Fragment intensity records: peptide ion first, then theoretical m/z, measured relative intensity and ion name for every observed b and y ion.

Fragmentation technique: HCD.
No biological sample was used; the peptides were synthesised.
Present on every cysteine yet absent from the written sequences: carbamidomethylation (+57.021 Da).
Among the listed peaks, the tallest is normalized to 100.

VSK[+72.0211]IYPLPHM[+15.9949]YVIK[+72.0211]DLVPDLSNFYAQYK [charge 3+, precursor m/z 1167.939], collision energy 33
	1345.642; 100 "y11"
	387.224; 32 "b3"
	509.272; 18 "y4"
	1020.479; 18 "y8"
	500.308; 17 "b4"
	672.335; 16 "y5"
	1133.563; 15 "y9"
	673.325; 11 "y11++"
	933.446; 11 "y7"
	663.371; 9 "b5"
	1444.711; 8 "y12"
	1248.589; 8 "y10"
	819.404; 7 "y6"
	310.176; 7 "y2"
	1629.871; 6 "b13"
	147.113; 6 "y1"
	1516.787; 5 "b12"
	438.235; 5 "y3"
	1872.938; 3 "y15"
	1417.718; 3 "b11"
	873.508; 3 "b7"
	1557.795; 3 "y13"
	187.108; 3 "b2"
	973.011; 2 "b15++"

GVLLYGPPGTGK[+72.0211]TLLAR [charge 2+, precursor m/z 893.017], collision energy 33
	1239.706; 100 "y12"
	591.846; 63 "y11++"
	1182.684; 61 "y11"
	270.181; 52 "b3"
	1402.769; 49 "y13"
	1085.631; 38 "y10"
	543.319; 14 "y10++"
	175.119; 13 "y1"
	383.265; 11 "b4"
	830.509; 10 "y7"
	157.097; 10 "b2"
	988.579; 8 "y9"
	620.356; 7 "y12++"
	1515.853; 5 "y14"
	931.557; 5 "y8"
	573.372; 4 "y5"
	246.156; 4 "y2"
	359.240; 4 "y3"
	472.324; 2 "y4"
	546.329; 1 "b5"
	773.488; 1 "y6"
	603.350; 1 "b6"
	701.888; 1 "y13++"
	1313.710; 1 "b13"

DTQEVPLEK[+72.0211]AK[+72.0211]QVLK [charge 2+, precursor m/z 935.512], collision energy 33
	1297.773; 100 "y10"
	474.183; 46 "b4"
	345.140; 15 "b3"
	758.477; 10 "y6"
	687.440; 10 "y5"
	958.593; 10 "y7"
	649.390; 9 "y10++"
	1087.636; 9 "y8"
	1396.841; 7 "y11"
	217.082; 5 "b2"
	573.251; 5 "b5"
	487.324; 5 "y4"
	147.113; 4 "y1"
	260.197; 4 "y2"
	1200.720; 3 "y9"
	359.265; 3 "y3"
	1525.884; 2 "y12"
	698.924; 1 "y11++"
	912.431; 1 "b8"

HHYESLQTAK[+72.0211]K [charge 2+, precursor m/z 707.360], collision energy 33
	275.125; 100 "b2"
	1139.594; 69 "y9"
	638.830; 68 "y10++"
	347.229; 52 "y2"
	147.113; 26 "y1"
	976.531; 26 "y8"

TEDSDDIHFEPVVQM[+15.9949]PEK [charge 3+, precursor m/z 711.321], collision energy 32
	231.098; 100 "b2"
	373.208; 72 "y3"
	943.492; 50 "y8"
	678.834; 41 "y11++"
	147.113; 40 "y1"
	951.433; 37 "y16++"
	648.302; 32 "y5"
	747.371; 18 "y6"
	1219.603; 16 "y10"
	374.189; 14 "y6++"
	346.124; 13 "b3"
	735.376; 12 "y12++"
	893.919; 10 "y15++"
	520.244; 7 "y4"
	1072.534; 7 "y9"
	276.155; 6 "y2"
	1015.954; 6 "y17++"
	742.831; 6 "b13++"
	850.403; 5 "y14++"
	846.439; 5 "y7"
	1356.662; 4 "y11"
	1189.464; 4 "b10"
	595.236; 3 "b10++"
	472.250; 2 "y8++"
	1060.422; 2 "b9"
	776.294; 2 "b7"
	792.890; 2 "y13++"
	548.183; 1 "b5"

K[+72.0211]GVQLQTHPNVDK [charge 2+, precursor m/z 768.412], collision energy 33
	572.304; 100 "y5"
	357.213; 83 "b3"
	258.145; 49 "b2"
	1051.553; 39 "y9"
	810.410; 25 "y7"
	1179.612; 24 "y10"
	938.469; 21 "y8"
	485.272; 21 "b4"
	262.140; 20 "y2"
	1335.702; 16 "y12"
	709.363; 15 "y6"
	964.521; 14 "b8"
	147.113; 11 "y1"
	598.356; 10 "b5"
	1278.680; 9 "y11"
	475.251; 9 "y4"
	361.208; 7 "y3"
	1274.685; 5 "b11"
	590.309; 5 "y10++"
	668.354; 5 "y12++"
	639.844; 4 "y11++"
	1389.712; 4 "b12"
	1175.617; 3 "b10"
	588.312; 2 "b10++"
	827.462; 2 "b7"
	526.280; 2 "y9++"

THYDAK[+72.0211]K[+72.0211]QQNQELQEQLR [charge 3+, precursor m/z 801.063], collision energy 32
	673.363; 100 "y5"
	788.357; 97 "b6"
	786.447; 86 "y6"
	915.489; 72 "y7"
	988.473; 64 "b7"
	239.114; 61 "b2"
	175.119; 55 "y1"
	1043.548; 52 "y8"
	545.304; 51 "y4"
	588.241; 47 "b5"
	1116.532; 43 "b8"
	416.262; 42 "y3"
	1157.591; 32 "y9"
	402.177; 30 "b3"
	288.203; 23 "y2"
	494.740; 23 "b7++"
	622.799; 20 "b9++"
	1285.650; 20 "y10"
	1244.591; 20 "b9"
	743.850; 16 "b11++"
	517.204; 16 "b4"
	522.278; 10 "y8++"
	1413.708; 9 "y11"
	808.371; 7 "b12++"
	259.106; 6 "b4++"
	993.464; 5 "b15++"
	707.358; 4 "y11++"
	558.770; 4 "b8++"
	1057.493; 2 "b16++"
	1728.819; 2 "b13"
	1613.824; 1 "y12"
	1486.692; 1 "b11"

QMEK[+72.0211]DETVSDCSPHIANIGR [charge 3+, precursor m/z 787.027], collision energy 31
	530.305; 100 "y5"
	877.500; 86 "y8"
	459.267; 45 "y4"
	643.389; 43 "y6"
	175.119; 42 "y1"
	439.254; 42 "y8++"
	389.149; 33 "b3"
	260.106; 29 "b2"
	390.727; 29 "y7++"
	964.532; 28 "y9"
	232.140; 25 "y2"
	780.448; 10 "y7"
	345.224; 10 "y3"
	482.770; 7 "y9++"
	589.265; 6 "b4"
	985.965; 5 "y17++"
	1235.510; 4 "b10"
	1033.451; 3 "b8"
	1239.590; 2 "y11"
	934.382; 1 "b7"

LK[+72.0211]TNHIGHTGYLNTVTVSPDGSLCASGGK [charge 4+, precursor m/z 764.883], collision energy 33
	761.394; 100 "b13++"
	811.918; 67 "b14++"
	647.831; 52 "b11++"
	704.373; 47 "b12++"
	314.207; 21 "b2"
	419.225; 20 "y5"
	861.452; 20 "b15++"
	348.188; 19 "y4"
	608.320; 17 "b16+++"
	911.976; 17 "b16++"
	1294.654; 16 "b11"
	541.614; 15 "b14+++"
	566.299; 15 "b10++"
	973.521; 14 "b8"
	779.441; 14 "b6"
	836.393; 12 "y9"
	666.357; 12 "b5"
	261.156; 11 "y3"
	1407.738; 10 "b12"
	507.932; 8 "b13+++"
	147.113; 7 "y1"
	1074.569; 7 "b9"
	415.255; 6 "b3"
	537.788; 5 "b9++"
	487.264; 5 "b8++"
	836.462; 5 "b7"
	204.134; 4 "y2"
	1131.591; 4 "b10"
	961.510; 4 "b17++"
	469.917; 4 "b12+++"
	1005.026; 3 "b18++"
	1521.781; 3 "b13"
	529.298; 3 "b4"
	333.682; 2 "b5++"
	390.224; 2 "b6++"

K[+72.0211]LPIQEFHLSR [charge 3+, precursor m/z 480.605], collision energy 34
	916.464; 100 "y7"
	788.405; 50 "y6"
	659.362; 34 "y5"
	175.119; 30 "y1"
	1029.548; 28 "y8"
	512.294; 28 "y4"
	375.235; 24 "y3"
	563.804; 23 "y9++"
	262.151; 17 "y2"
	515.277; 12 "y8++"
	256.651; 11 "y4++"
	314.207; 10 "b2"
	458.735; 6 "y7++"
	330.185; 4 "y5++"

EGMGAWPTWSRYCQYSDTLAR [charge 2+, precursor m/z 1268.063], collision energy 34
	460.288; 100 "y4"
	175.119; 50 "y1"
	1259.563; 46 "b11"
	575.315; 13 "y5"
	246.156; 12 "y2"
	359.240; 11 "y3"
	1016.429; 5 "b9"
	1145.488; 4 "b19++"
	1038.422; 3 "b17++"

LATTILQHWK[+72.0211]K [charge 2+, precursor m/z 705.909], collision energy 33
	911.510; 100 "y6"
	185.128; 61 "b2"
	670.367; 57 "y4"
	1024.594; 50 "y7"
	533.308; 41 "y3"
	1125.641; 37 "y8"
	347.229; 37 "y2"
	1226.689; 36 "y9"
	798.426; 35 "y5"
	613.848; 33 "y9++"
	147.113; 30 "y1"
	649.367; 20 "y10++"
	563.324; 18 "y8++"
	286.176; 18 "b3"
	512.801; 12 "y7++"
	878.509; 11 "b8"
	387.224; 10 "b4"
	500.308; 10 "b5"
	456.259; 8 "y6++"
	1297.726; 8 "y10"
	1264.705; 5 "b10"
	1064.589; 4 "b9"
	741.451; 2 "b7"

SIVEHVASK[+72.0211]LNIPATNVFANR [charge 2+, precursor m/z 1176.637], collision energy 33
	989.516; 100 "y9"
	566.293; 81 "b5"
	1687.913; 50 "y15"
	175.119; 44 "y1"
	665.362; 42 "b6"
	665.367; 42 "y12++"
	1216.643; 33 "y11"
	1616.875; 32 "y14"
	1329.727; 29 "y12"
	736.399; 23 "b7"
	1363.758; 15 "b12"
	1102.600; 14 "y10"
	1786.981; 14 "y16"
	1529.844; 12 "y13"
	1250.674; 11 "b11"
	1023.547; 11 "b9"
	201.123; 9 "b2"
	507.267; 9 "y4"
	1136.631; 8 "b10"
	360.199; 7 "y3"
	300.192; 6 "b3"
	821.426; 6 "y7"
	720.379; 6 "y6"
	606.336; 5 "y5"